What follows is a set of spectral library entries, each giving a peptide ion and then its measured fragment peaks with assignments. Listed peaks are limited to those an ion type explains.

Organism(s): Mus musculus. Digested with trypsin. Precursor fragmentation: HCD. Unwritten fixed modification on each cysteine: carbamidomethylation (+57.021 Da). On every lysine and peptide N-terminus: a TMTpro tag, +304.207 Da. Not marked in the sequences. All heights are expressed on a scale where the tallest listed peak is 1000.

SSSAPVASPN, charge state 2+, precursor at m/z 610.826
```text
157.097 [37] [internal SP-CO]
169.133 [36] [internal PV-CO]
185.092 [48] [internal SP]
197.128 [22] [internal PV]
213.087 [97] [y(2)-NH3]
230.113 [1000] [y(2)]
268.165 [22] [internal APV]
317.145 [127] [y(3)]
355.197 [24] [internal SAPV]
370.172 [43] [y(4)-H2O]
392.246 [32] [b(1)]
479.278 [19] [b(2)]
548.300 [15] [b(3)-H2O]
566.311 [70] [b(3)]
584.304 [16] [y(6)]
601.820 [21] [prec-H2O 2+]
619.337 [44] [b(4)-H2O]
637.347 [451] [b(4)]
734.399 [34] [b(5)]
805.473 [64] [a(6)]
833.468 [234] [b(6)]
876.509 [17] [a(7)]
904.505 [232] [b(7)]
963.542 [67] [a(8)]
973.527 [87] [b(8)-H2O]
991.537 [330] [b(8)]
```
Match confidence: near certain, 99%

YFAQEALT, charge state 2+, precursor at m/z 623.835
```text
120.066 [34] [y(1)]
120.081 [103] [imm. F]
157.134 [68] [internal AL-CO]
173.092 [38] [internal EA-CO]
183.076 [38] [internal EA-H2O]
185.129 [32] [internal AL]
200.103 [148] [internal AQ]
201.087 [83] [internal EA]
215.139 [199] [y(2)-H2O]
230.113 [31] [internal QE-CO]
233.149 [128] [y(2)]
240.098 [67] [internal QE-H2O]
258.108 [330] [internal QE]
286.176 [118] [y(3)-H2O]
329.146 [96] [internal AQE]
347.172 [51] [internal FAQ]
440.283 [36] [a(1)]
468.278 [306] [b(1)]
614.830 [54] [prec-H2O 2+]
615.346 [815] [b(2)]
686.383 [1000] [b(3)]
786.446 [45] [a(4)]
814.441 [643] [b(4)]
915.489 [39] [a(5)]
926.459 [39] [b(5)-NH3]
943.484 [465] [b(5)]
986.526 [49] [a(6)]
1014.521 [586] [b(6)]
```
Match confidence: near certain, 99%

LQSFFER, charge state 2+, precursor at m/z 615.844
```text
120.081 [712] [imm. F]
158.092 [127] [y(1)-NH3]
175.119 [1000] [y(1)]
287.135 [109] [y(2)-NH3]
305.214 [115] [cleaved tag]
390.303 [100] [a(1)]
418.298 [348] [b(1)]
434.203 [164] [y(3)-NH3]
546.358 [195] [b(2)]
598.297 [82] [y(4)]
606.838 [202] [prec-H2O 2+]
633.389 [312] [b(3)]
685.330 [135] [y(5)]
752.462 [114] [a(4)]
762.445 [110] [b(4)-H2O]
780.457 [533] [b(4)]
813.389 [320] [y(6)]
927.526 [270] [b(5)]
1056.571 [408] [b(6)]
```
Match confidence: near certain, 99%